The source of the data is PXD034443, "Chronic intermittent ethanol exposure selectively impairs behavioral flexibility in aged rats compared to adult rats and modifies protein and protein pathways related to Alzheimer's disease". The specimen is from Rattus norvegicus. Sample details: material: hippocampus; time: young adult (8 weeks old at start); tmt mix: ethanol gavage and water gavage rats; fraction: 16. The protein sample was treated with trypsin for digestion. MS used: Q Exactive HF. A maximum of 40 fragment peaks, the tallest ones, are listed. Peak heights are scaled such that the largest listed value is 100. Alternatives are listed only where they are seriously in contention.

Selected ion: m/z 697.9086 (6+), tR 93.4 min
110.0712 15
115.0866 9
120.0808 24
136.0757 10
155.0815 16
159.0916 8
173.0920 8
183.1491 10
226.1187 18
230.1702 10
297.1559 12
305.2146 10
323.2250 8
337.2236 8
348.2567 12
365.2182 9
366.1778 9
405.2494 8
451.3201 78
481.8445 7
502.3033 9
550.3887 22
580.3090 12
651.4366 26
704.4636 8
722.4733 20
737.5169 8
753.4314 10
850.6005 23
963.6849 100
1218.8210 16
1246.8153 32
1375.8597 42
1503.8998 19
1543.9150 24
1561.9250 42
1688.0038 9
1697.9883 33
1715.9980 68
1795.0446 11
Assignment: [+304.2071]-K[+304.2071]LLPWEEGPGPPPPPLPGPLSQPQASALATVK[+304.2071]
P(correct): 0.90
Calculated mass: 4181.4074 Da
Matched intensity: 81%
Bonds covered: 11 of 31
Species: Rattus norvegicus
Residues whose order the peaks leave open: P4-W5, E7-G8, P9-G10, P11-L28
What each peak is:
110.0712 15 unassigned
115.0866 9 unassigned
120.0808 24 unassigned
136.0757 10 unassigned
155.0815 16 GP internal
159.0916 8 immonium W
173.0920 8 AT internal
183.1491 10 unassigned
226.1187 18 QP internal
230.1702 10 unassigned
297.1559 12 PQA internal
305.2146 10 tag ion
323.2250 8 unassigned
337.2236 8 unassigned
348.2567 12 unassigned
365.2182 9 PLPG internal
366.1778 9 unassigned
405.2494 8 PPPL internal
451.3201 78 y1
481.8445 7 unassigned
502.3033 9 PPPPL internal
550.3887 22 y2
580.3090 12 PGPLSQ internal
651.4366 26 y3
704.4636 8 y4-H2O
722.4733 20 y4
737.5169 8 b1
753.4314 10 unassigned
850.6005 23 b2
963.6849 100 b3
1218.8210 16 a5
1246.8153 32 b5
1375.8597 42 b6
1503.8998 19 unassigned
1543.9150 24 b8-H2O
1561.9250 42 b8
1688.0038 9 a10
1697.9883 33 b10-H2O
1715.9980 68 b10
1795.0446 11 b11-H2O